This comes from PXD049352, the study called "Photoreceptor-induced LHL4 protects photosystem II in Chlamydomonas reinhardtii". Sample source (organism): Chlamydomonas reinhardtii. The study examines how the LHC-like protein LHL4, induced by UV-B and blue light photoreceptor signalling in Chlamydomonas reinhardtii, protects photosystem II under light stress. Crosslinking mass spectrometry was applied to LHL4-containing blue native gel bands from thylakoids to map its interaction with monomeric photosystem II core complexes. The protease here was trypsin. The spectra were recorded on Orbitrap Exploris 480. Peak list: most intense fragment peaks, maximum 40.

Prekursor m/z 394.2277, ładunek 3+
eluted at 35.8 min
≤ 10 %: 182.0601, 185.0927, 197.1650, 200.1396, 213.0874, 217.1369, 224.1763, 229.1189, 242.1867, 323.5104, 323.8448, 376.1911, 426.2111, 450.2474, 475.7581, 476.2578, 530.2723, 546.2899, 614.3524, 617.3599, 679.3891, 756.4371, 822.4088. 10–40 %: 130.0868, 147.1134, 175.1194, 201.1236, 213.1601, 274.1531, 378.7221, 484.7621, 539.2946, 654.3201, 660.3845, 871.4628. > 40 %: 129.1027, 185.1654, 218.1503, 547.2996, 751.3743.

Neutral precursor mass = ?
Taking the proton mass 1.00728 off the m/z and then multiplying by 3 gives 1179.661 Da.

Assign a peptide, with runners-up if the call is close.
IVPDGRLPDAK
Estimated confidence: high
Runners-up: nothing close

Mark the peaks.
y1-H2O at 129.1027 | a2 at 185.1654 | y2 at 218.1503 | internal-PDGRL at 539.2946 | y1 at 147.1134 | y9^2 at 484.7621 | y1-NH3 at 130.0868 | y8 at 871.4628 | b2 at 213.1601 | y7^2 at 378.7221 | y2-NH3 at 201.1236 | y7 at 756.4371 | y2-H2O at 200.1396 | internal-PDGR at 426.2111 | y9^3 at 323.5104 | y9-H2O^2 iso1 at 476.2578 | y9-H2O^2 at 475.7581